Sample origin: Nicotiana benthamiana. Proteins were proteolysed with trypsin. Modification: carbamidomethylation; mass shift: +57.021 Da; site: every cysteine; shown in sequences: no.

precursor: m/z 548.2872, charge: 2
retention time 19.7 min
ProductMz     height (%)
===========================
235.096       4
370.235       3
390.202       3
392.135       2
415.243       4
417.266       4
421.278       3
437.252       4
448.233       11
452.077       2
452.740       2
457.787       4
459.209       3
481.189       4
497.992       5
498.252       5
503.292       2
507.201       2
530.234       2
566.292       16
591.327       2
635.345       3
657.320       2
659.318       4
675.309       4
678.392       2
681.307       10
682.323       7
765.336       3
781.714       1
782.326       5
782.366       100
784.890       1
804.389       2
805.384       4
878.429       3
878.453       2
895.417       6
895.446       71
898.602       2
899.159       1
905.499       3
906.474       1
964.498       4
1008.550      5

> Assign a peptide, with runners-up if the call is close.
SIITDEYVR 99%

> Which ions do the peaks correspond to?
437.25 is y3 | 448.23 is y7^2 | 459.21 is int. ITDE | 566.29 is y4 | 659.32 is b6 | 681.31 is y5 | 765.34 is y6-NH3 | 782.37 is y6 | 804.39 is b7-H2O | 878.43 is y7-NH3 | 895.45 is y7 | 1008.55 is y8

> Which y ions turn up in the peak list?
y3, y4, y5, y6, y7 and y8.

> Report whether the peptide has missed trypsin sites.
None.